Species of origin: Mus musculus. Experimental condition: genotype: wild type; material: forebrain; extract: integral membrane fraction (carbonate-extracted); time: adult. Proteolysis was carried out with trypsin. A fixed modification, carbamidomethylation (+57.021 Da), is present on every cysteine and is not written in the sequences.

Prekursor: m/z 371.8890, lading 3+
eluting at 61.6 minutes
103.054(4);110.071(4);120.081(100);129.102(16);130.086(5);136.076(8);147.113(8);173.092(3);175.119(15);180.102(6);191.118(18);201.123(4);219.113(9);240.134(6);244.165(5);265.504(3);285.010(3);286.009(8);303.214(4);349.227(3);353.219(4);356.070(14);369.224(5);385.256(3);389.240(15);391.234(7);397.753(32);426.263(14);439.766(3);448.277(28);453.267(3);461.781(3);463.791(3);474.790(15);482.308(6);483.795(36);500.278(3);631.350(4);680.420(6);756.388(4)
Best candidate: FATPGVRPLR - almost certain, 99%
Chemical formula: C51H84N16O12
Theoretical neutral mass: 1112.6455 Da
Mass error: -0.3 ppm
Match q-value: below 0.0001
Precursor neutral mass: 1112.645 Da
Residues the ladder does not order: G5-R7, P8-L9
Identified fragments:
  120.08 imm F
  173.09 internal-AT
  175.12 y_1
  191.12 a_2
  219.11 b_2
  265.50 y_7^3+
  349.23 y_6^2+
  385.26 y_3
  389.24 y_7-17^2+
  397.75 y_7^2+
  439.77 y_8-17^2+
  448.28 y_8^2+
  474.79 y_9-18^2+
  483.80 y_9^2+
  680.42 y_6-17